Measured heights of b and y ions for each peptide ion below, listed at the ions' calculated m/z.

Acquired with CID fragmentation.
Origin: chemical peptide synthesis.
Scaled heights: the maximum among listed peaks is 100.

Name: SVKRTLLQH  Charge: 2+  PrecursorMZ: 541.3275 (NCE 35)
156.0768 23 y1
284.1353 5 y2
315.2027 4 b3
343.2214 1 b6^2+
384.2298 5 y6^2+
397.2194 10 y3
448.2773 22 y7^2+
463.7927 28 b8^2+
471.3038 10 b4
497.8115 7 y8^2+
572.3515 1 b5
611.3511 7 y5
685.4355 16 b6
767.4523 8 y6
798.5196 40 b7
895.5472 6 y7
926.5782 100 b8

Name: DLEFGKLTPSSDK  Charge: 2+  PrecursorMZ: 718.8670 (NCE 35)
229.1183 17 b2
262.1397 3 y2
317.6558 1 y6^2+
349.1718 6 y3
358.1609 28 b3
374.1978 1 y7^2+
402.2185 1 b7^2+
436.2038 6 y4
438.2453 3 y8^2+
466.7560 4 y9^2+
501.2687 1 b9^2+
505.2293 11 b4
533.2566 100 y5
540.2902 68 y10^2+
562.2507 10 b5
604.8115 39 y11^2+
634.3043 64 y6
645.8143 5 b12^2+
661.3535 83 y12^2+
690.3457 15 b6
747.3883 63 y7
803.4298 30 b7
875.4833 20 y8
904.4775 43 b8
932.5048 78 y9
1001.5302 1 b9
1079.5731 53 y10
1088.5623 2 b10
1175.5942 5 b11
1208.6157 13 y11
1290.6212 15 b12

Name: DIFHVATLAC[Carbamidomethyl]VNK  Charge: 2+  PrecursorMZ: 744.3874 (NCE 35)
229.1183 1 b2
261.1557 5 y2
342.1792 2 b6^2+
360.2242 6 y3
376.1867 2 b3
403.2155 1 y7^2+
438.7340 1 y8^2+
449.2451 2 b8^2+
484.7636 3 b9^2+
488.2682 1 y9^2+
513.2456 28 b4
520.2548 21 y4
556.7977 28 y10^2+
564.7789 1 b10^2+
591.2919 25 y5
612.3140 48 b5
614.3132 4 b11^2+
630.3319 25 y11^2+
671.3347 2 b12^2+
683.3511 22 b6
686.8739 11 y12^2+
704.3760 12 y6
784.3988 5 b7
805.4236 28 y7
876.4608 100 y8
897.4828 10 b8
968.5200 20 b9
975.5292 47 y9
1112.5881 12 y10
1128.5507 5 b10
1227.6190 6 b11
1259.6565 4 y11
1341.6620 7 b12

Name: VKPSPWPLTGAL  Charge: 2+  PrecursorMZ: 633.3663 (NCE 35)
203.1390 1 y2
228.1707 12 b2
260.1605 1 y3
325.2234 1 b3
361.2082 3 y4
412.2554 1 b4
453.2658 1 b8^2+
474.2922 1 y5
503.7896 1 b9^2+
509.3082 1 b5
532.3004 1 b10^2+
567.8190 22 b11^2+
571.3450 27 y6
583.8320 3 y11^2+
695.3875 16 b6
757.4243 2 y7
792.4403 1 b7
854.4771 7 y8
905.5244 10 b8
941.5091 1 y9
1006.5720 14 b9
1038.5619 100 y10
1063.5935 4 b10
1134.6306 5 b11
1166.6569 1 y11

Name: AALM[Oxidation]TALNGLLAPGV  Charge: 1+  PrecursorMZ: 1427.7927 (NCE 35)
740.4301 2 y8
802.4128 2 b8
859.4342 1 b9
972.5182 7 b10
1025.5990 4 y11
1085.6023 27 b11
1156.6394 100 b12
1310.7137 2 b14

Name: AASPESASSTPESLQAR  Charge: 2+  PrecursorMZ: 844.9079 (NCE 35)
246.1561 1 y2
327.1663 1 b4
374.2146 6 y3
451.2405 1 y8^2+
456.2089 2 b5
487.2987 4 y4
538.2725 1 y10^2+
543.2409 3 b6
573.7911 1 y11^2+
574.3307 8 y5
614.2780 9 b7
617.3071 19 y12^2+
701.3101 8 b8
703.3734 2 y6
730.3548 100 y14^2+
773.8708 36 y15^2+
788.3421 6 b9
800.4261 97 y7
809.3893 5 y16^2+
889.3898 16 b10
901.4738 27 y8
986.4425 1 b11
988.5058 24 y9
1075.5378 42 y10
1115.4851 3 b12
1146.5750 9 y11
1202.5172 2 b13
1233.6069 11 y12
1315.6012 4 b14
1362.6495 1 y13
1443.6598 4 b15
1459.7023 2 y14
1514.6969 3 b16

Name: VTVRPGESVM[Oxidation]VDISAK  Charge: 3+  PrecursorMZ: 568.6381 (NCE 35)
201.1234 7 b2
218.1499 1 y2
267.1501 1 y5^2+
277.1765 1 b5^2+
300.1918 1 b3
305.1819 4 y3
316.6843 1 y6^2+
370.2085 2 b7^2+
390.2020 16 y7^2+
413.7245 9 b8^2+
418.2660 5 y4
439.7362 19 y8^2+
456.2929 17 b4
463.2587 58 b9^2+
483.2522 9 y9^2+
533.2930 18 y5
536.7764 32 b10^2+
547.7736 5 y10^2+
553.3456 3 b5
576.2843 1 y11^2+
586.3106 6 b11^2+
610.3671 1 b6
624.8107 28 y12^2+
632.3614 24 y6
643.8241 4 b12^2+
700.3661 4 b13^2+
702.8612 15 y13^2+
739.4097 7 b7
743.8821 24 b14^2+
752.3954 100 y14^2+
779.3968 71 y7
779.4007 71 b15^2+
802.9193 29 y15^2+
826.4418 13 b8
878.4652 3 y8
925.5101 11 b9
965.4972 1 y9
1072.5455 1 b10
1094.5398 1 y10
1151.5613 1 y11
1171.6140 1 b11
1248.6140 1 y12
1286.6409 1 b12

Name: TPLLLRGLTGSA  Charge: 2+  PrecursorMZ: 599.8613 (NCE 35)
177.0870 4 y2
199.1077 6 b2
234.1084 10 y3
312.1918 22 b3
335.1561 27 y4
376.2449 1 b7^2+
425.2758 30 b4
444.2691 2 y9^2+
448.2402 3 y5
483.3108 39 b9^2+
500.8111 21 y10^2+
505.2617 24 y6
511.8215 17 b10^2+
538.3599 18 b5
549.3375 29 y11^2+
555.3375 64 b11^2+
661.3628 40 y7
694.4610 44 b6
751.4825 5 b7
774.4468 93 y8
864.5665 100 b8
887.5309 41 y9
965.6143 43 b9
1000.6149 19 y10
1022.6357 16 b10
1097.6677 1 y11
1109.6677 1 b11

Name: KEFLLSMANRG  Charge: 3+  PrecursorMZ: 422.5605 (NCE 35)
203.1103 1 b3^2+
209.1139 8 y4^2+
232.1404 2 y2
258.1448 1 b2
274.6341 41 y5^2+
316.1943 17 b5^2+
318.1501 88 y6^2+
346.1833 51 y3
359.7103 43 b6^2+
374.6922 8 y7^2+
405.2133 11 b3
417.2205 100 y4
425.2306 1 b7^2+
431.2342 1 y8^2+
460.7491 28 b8^2+
504.7684 2 y9^2+
517.7706 1 b9^2+
518.2973 39 b4
548.2609 36 y5
569.2897 4 y10^2+
595.8212 31 b10^2+
631.3813 63 b5
635.2930 30 y6
718.4134 47 b6
748.3770 1 y7
849.4539 7 b7
861.4611 1 y8
920.4910 1 b8

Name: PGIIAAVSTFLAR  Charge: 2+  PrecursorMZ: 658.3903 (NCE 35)
246.1561 3 y2
268.1656 22 b3
359.2401 9 y3
381.2496 20 b4
397.2320 1 y7^2+
432.7505 1 y8^2+
452.2867 28 b5
468.2691 3 y9^2+
506.3085 11 y4
523.3239 72 b6
581.3531 6 y11^2+
607.3562 86 y5
609.8639 7 y12^2+
622.3923 54 b7
694.3882 100 y6
709.4243 37 b8
793.4567 65 y7
810.4720 6 b9
864.4938 69 y8
935.5309 75 y9
957.5404 5 b10
1048.6150 34 y10
1070.6245 4 b11
1141.6616 5 b12
1161.6990 4 y11
1218.7205 2 y12

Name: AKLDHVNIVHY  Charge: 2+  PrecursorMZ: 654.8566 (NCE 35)
200.1394 5 b2
283.1583 9 b5^2+
313.2234 4 b3
319.1401 49 y2
323.1714 1 y5^2+
418.2085 16 y3
428.2504 18 b4
441.2350 11 y7^2+
446.2560 6 b8^2+
495.7902 2 b9^2+
531.2925 5 y4
555.2905 10 y9^2+
565.3093 100 b5
619.3380 16 y10^2+
645.3355 13 y5
664.3777 6 b6
744.4039 9 y6
778.4206 7 b7
881.4628 12 y7
891.5047 9 b8
990.5731 29 b9
996.4897 7 y8
1109.5739 4 y9
1127.6320 2 b10

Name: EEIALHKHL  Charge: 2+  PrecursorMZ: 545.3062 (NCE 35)
259.0925 18 b2
269.1608 57 y2
324.2030 2 y5^2+
347.1819 1 b6^2+
359.7216 12 y6^2+
372.1765 8 b3
397.2558 22 y3
411.2294 2 b7^2+
416.2636 53 y7^2+
443.2137 14 b4
479.7589 100 b8^2+
534.3147 29 y4
556.2977 2 b5
647.3987 24 y5
693.3566 17 b6
718.4359 32 y6
821.4516 48 b7
831.5200 13 y7
958.5105 3 b8
960.5625 1 y8